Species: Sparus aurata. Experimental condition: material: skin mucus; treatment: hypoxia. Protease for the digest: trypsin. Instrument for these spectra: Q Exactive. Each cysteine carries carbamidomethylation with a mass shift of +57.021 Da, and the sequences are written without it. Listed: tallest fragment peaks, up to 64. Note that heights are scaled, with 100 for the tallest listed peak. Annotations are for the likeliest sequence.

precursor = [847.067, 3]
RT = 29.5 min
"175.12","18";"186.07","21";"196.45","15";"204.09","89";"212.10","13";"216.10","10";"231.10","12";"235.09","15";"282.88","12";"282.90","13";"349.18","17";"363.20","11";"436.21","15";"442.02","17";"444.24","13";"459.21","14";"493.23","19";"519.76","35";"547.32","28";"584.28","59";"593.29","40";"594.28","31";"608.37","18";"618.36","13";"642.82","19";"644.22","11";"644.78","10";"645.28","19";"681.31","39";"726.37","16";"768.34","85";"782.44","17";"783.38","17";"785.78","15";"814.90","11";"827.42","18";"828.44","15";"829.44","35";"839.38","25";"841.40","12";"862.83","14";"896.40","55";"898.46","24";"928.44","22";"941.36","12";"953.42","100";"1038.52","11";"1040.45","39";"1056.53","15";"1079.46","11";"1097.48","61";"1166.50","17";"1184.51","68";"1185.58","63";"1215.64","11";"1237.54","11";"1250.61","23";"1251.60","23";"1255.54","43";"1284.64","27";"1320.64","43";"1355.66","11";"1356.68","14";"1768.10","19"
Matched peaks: 175.12 -> y1 +R; 349.18 -> y3 +SS; 436.21 -> y4 +S; 493.23 -> y5 +G; 594.28 -> y6 +T; 681.31 -> y7 +S; 768.34 -> y8 +S; 839.38 -> y9 +A; 896.40 -> y10 +G; 953.42 -> y11 +G; 1040.45 -> y12 +S; 1097.48 -> y13 +G; 1184.51 -> y14 +S; 1255.54 -> y15 +A; 444.24 -> b4; 726.37 -> b8; 827.42 -> b9 +T; 898.46 -> b10 +A; 1056.53 -> b12 +GT; 593.29 -> b13(2+) +E; 1284.64 -> b14 +V; 642.82 -> b14(2+); 1355.66 -> b15 +A; 1079.46 -> y13-18; 1166.50 -> y14-18; 1237.54 -> y15-18; 1038.52 -> b12-18; 519.76 -> b12-18(2+); 584.28 -> b13-18(2+); 212.10 -> int. PGG; 216.10 -> int. ASG; 231.10 -> int. TE
First choice: KLDSPGGATAGTEVASGSGGASSTGSSSR (confident, 99%)
Mods: none
Elemental formula: C99H167N33O45
Monoisotopic mass: 2538.1794 Da
Bonds covered: 20 of 28
Protein match: Si:dkey-219c3.2 (LOC115586894, A0A671TFJ2)
Position in protein: 925-953
Taxon: Sparus aurata
Precursor neutral mass: 2538.179 Da